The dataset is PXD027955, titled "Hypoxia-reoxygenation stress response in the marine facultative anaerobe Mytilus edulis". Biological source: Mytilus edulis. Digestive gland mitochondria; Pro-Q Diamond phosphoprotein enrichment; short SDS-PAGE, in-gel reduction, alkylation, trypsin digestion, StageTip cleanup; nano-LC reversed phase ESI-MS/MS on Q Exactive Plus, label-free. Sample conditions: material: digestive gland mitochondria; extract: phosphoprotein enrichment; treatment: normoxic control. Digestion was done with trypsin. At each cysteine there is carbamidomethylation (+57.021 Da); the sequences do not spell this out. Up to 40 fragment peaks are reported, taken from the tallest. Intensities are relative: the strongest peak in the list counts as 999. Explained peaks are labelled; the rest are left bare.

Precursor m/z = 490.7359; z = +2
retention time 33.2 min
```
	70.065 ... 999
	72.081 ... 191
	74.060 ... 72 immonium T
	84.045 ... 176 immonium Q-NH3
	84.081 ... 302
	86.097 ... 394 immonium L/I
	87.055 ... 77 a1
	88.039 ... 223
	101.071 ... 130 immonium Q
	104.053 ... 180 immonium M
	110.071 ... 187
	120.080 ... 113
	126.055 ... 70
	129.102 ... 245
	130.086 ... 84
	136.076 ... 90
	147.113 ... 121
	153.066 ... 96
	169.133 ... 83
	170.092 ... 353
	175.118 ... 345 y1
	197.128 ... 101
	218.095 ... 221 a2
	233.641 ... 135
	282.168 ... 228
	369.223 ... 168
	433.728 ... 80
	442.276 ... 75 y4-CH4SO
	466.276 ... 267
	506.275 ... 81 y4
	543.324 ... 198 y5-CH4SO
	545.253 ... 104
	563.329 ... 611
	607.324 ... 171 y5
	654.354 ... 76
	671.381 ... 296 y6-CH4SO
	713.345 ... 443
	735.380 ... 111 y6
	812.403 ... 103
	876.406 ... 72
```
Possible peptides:
- NMQTALM[+15.9949]R [0.99]
Mods: oxidation on M7
Monoisotopic mass: 979.4579 Da
Error: -0.7 ppm
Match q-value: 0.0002
Measured neutral mass: 979.457 Da